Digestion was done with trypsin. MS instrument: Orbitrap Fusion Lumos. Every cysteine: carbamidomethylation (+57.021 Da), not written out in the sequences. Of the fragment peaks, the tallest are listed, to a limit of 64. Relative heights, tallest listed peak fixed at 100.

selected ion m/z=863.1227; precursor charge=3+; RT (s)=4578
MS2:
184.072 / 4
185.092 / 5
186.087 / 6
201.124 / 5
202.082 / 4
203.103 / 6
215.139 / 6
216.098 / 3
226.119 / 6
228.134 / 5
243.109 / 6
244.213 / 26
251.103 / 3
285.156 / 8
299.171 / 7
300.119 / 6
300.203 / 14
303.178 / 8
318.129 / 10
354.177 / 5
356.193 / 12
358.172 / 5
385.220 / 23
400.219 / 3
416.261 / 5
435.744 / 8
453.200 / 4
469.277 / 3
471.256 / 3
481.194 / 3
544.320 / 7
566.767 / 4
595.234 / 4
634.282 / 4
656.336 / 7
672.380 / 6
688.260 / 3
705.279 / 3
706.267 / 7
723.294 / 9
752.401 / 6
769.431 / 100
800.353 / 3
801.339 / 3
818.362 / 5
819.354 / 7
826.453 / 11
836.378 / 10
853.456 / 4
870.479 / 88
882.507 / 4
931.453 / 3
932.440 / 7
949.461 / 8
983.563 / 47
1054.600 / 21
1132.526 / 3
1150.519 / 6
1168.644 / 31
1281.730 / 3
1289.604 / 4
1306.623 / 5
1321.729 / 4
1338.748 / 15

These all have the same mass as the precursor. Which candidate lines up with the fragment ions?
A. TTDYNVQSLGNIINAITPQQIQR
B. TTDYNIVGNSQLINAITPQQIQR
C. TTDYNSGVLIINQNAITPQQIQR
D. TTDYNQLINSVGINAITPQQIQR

D
Matched b and y ions by option: 17 for A, 17 for B, 15 for C and 21 for D.

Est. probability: 0.99
Marked peaks: 184.07 internal NS-H2O, 185.09 b2-H2O, 186.09 internal NA, 202.08 internal NS, 203.10 b2, 215.14 internal IT, 226.12 internal PQ, 228.13 internal IN, 243.11 internal NQ, 285.16 internal GIN, 299.17 internal INA, 300.12 b3-H2O, 303.18 y2, 318.13 b3, 354.18 internal PQQ, 356.19 internal NQL, 358.17 internal NSVG, 385.22 y6(2+), 400.22 internal NAIT, 416.26 y3, 435.74 y7(2+), 453.20 a4, 469.28 internal NQLI, 481.19 b4, 544.32 y4, 595.23 b5, 672.38 y5, 705.28 b6-H2O, 706.27 b6-NH3, 723.29 b6, 752.40 y6-NH3, 769.43 y6, 818.36 b7-H2O, 819.35 b7-NH3, 836.38 b7, 853.46 y7-NH3, 870.48 y7, 931.45 b8-H2O, 932.44 b8-NH3, 949.46 b8, 983.56 y8, 1054.60 y9, 1132.53 b10-H2O, 1168.64 y10, 1281.73 y11, 1289.60 b12-NH3, 1306.62 b12, 1321.73 y12-NH3, 1338.75 y12